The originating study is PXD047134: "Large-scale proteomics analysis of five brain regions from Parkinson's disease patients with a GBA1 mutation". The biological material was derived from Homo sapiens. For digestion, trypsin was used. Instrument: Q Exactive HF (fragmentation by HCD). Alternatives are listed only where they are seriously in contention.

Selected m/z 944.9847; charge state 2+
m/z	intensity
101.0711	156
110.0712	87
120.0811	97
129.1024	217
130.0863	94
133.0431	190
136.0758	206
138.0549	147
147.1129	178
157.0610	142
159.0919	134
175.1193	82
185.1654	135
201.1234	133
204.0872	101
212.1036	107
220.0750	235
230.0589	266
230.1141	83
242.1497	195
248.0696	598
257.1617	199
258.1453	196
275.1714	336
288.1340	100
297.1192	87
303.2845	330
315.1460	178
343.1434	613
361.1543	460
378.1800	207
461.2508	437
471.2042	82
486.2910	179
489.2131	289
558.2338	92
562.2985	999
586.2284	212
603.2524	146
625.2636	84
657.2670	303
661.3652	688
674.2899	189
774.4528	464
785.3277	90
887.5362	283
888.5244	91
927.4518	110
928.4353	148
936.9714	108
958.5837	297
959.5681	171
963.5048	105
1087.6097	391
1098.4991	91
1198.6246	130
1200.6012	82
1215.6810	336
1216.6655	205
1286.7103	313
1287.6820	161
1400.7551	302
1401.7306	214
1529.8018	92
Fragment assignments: 562.30 y4; 661.37 y5; 343.14 b3-H2O; 248.07 b2; 774.45 y6; 361.15 b3; 461.25 y3; 1087.61 y9; 1215.68 y10; 275.17 y2; 1286.71 y11; 657.27 b6-NH3; 1400.76 y12; 489.21 b4; 887.54 y7; 230.06 b2-H2O; 220.08 a2; 129.10 y1-H2O; 586.23 b5-NH3; 257.16 y2-H2O; 258.15 y2-NH3; 242.15 int LQ; 133.04 a1; 674.29 b6; 315.15 int WQ; 147.11 y1; 101.07 immonium Q; 603.25 b5; 159.09 immonium W; 201.12 int SL; 288.13 int TW; 130.09 y1-NH3; 785.33 b7-NH3; 471.20 b4-H2O
Interpretation: C[Carbamidomethyl]SLQNAQEALIVTWQK
Estimated probability: 99%
Mods: carbamidomethylation on C1
Elemental formula: C82H133N23O26S
Calculated mass: 1887.9513 Da
Error: +1.9 ppm
Share of listed intensity explained: 71%
Source protein: OX-2 membrane glycoprotein (CD200, P41217)
Residues: 51-66
Precursor neutral mass: 1887.955 Da
Order taken from the database: C1-S2, E8-A9